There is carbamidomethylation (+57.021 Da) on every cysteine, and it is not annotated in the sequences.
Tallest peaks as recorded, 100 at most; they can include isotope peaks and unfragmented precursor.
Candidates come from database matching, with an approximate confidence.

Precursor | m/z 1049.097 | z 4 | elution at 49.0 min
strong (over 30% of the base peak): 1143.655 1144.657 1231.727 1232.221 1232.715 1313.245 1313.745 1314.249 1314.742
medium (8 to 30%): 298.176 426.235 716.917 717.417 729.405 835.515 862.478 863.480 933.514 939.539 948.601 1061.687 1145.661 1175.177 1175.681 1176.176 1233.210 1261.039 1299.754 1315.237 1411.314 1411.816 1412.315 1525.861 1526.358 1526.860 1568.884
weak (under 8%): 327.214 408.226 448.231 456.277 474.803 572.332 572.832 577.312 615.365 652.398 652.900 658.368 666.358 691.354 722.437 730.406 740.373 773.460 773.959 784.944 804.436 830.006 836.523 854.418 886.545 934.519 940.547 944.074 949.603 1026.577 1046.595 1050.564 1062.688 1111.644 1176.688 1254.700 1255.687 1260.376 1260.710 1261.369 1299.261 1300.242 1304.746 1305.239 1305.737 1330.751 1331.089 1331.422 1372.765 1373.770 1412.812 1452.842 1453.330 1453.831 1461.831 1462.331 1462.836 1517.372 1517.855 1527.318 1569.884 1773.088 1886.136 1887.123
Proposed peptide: RAVPVQALLLNQELLLNPTHQIYPVTQPLAPVHNPISV
Match confidence: 0.99
Elemental formula: C193H314N52O52; Explained intensity: 85%; Taxon: Homo sapiens; Observed mass: 4192.359 Da; Stretches of unproven order: R1-V3, P4-A7, N11-Q12, P18-Q21, P24-V25, P31-V32, H33-N34, P35-V38
Interpreted peaks: 666.358 [y_6], 862.478 [y_8], 933.514 [y_9], 1046.595 [y_10], 1143.655 [y_11], 572.332 [y_11^2], 1372.765 [y_13], 1568.884 [y_15], 784.944 [y_15^2], 327.214 [b_3], 722.437 [b_7], 835.515 [b_8], 948.601 [b_9], 474.803 [b_9^2], 1061.687 [b_10], 652.398 [b_12^2], 716.917 [b_13^2], 773.460 [b_14^2], 830.006 [b_15^2], 886.545 [b_16^2], 1886.136 [b_17], 1175.177 [b_21^2], 1231.727 [b_22^2], 1313.245 [b_23^2], 1411.314 [b_25^2], 1461.831 [b_26^2], 1525.861 [b_27^2], 1260.376 [b_34^3], 1254.700 [y_12-17], 1304.746 [b_23-17^2], 1452.842 [b_26-18^2], 298.176 [internal PVT], 426.235 [internal LNPT], 448.231 [internal PVHN], 577.312 [internal PTHQI], 615.365 [internal PLAPVH], 658.368 [internal PVHNPI], 740.373 [internal PTHQIY], 572.832 [y_11^2 M+1], 652.900 [b_12^2 M+1], 717.417 [b_13^2 M+1], 773.959 [b_14^2 M+1], 836.523 [b_8 M+1], 863.480 [y_8 M+1], 934.519 [y_9 M+1], 949.603 [b_9 M+1], 1062.688 [b_10 M+1], 1144.657 [y_11 M+1], 1145.661 [y_11 M+2], 1175.681 [b_21^2 M+1], 1176.176 [b_21^2 M+2], 1176.688 [b_21^2 M+3], 1232.221 [b_22^2 M+1], 1232.715 [b_22^2 M+2], 1233.210 [b_22^2 M+3], 1260.710 [b_34^3 M+1], 1261.039 [b_34^3 M+2], 1261.369 [b_34^3 M+3], 1305.239 [b_23-17^2 M+1], 1305.737 [b_23-17^2 M+2], 1313.745 [b_23^2 M+1], 1314.249 [b_23^2 M+2], 1314.742 [b_23^2 M+3], 1373.770 [y_13 M+1], 1411.816 [b_25^2 M+1], 1412.315 [b_25^2 M+2], 1412.812 [b_25^2 M+3], 1462.331 [b_26^2 M+1], 1462.836 [b_26^2 M+2], 1526.358 [b_27^2 M+1], 1526.860 [b_27^2 M+2], 1569.884 [y_15 M+1], 1887.123 [b_17 M+1]

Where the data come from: Origin (species): Homo sapiens. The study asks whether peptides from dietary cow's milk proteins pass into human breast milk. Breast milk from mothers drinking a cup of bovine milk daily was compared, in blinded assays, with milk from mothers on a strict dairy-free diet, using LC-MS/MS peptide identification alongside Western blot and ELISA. Breast milk peptide extracts analysed by HPLC-high resolution MS/MS on a Q Exactive instrument; peptides matched to bovine milk proteins. Sample conditions: material: breast milk. How were the ions fragmented? By HCD.